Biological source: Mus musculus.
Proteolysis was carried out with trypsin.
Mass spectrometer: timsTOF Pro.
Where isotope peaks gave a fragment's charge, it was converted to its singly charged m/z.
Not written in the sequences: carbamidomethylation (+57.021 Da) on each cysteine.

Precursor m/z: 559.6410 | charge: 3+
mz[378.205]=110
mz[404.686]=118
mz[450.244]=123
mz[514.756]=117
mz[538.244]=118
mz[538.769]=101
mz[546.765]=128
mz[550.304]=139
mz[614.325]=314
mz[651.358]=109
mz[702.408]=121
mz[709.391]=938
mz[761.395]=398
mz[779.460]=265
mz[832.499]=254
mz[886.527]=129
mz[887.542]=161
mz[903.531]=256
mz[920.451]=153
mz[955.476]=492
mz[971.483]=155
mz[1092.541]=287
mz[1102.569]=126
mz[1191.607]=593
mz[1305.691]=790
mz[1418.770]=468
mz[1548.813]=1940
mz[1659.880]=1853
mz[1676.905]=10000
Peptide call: KMLLVHGHFYYIR
Conf.: 0.99
Precursor mass error: -0.5 ppm; Explained intensity: 75%; Bonds covered: 8 of 12; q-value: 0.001; Neutral mass: 1675.901 Da; Stretches of unproven order: Y10-R13
Interpreted peaks:
m/z 614.325: y_4
m/z 761.395: y_5 +F
m/z 955.476: y_7 +GH
m/z 1092.541: y_8 +H
m/z 546.765: y_8 2+
m/z 1191.607: y_9 +V
m/z 709.391: y_11 2+ +LL
m/z 1548.813: y_12 +M
m/z 779.460: b_7
m/z 450.244: b_8-NH3 2+
m/z 1676.905: precursor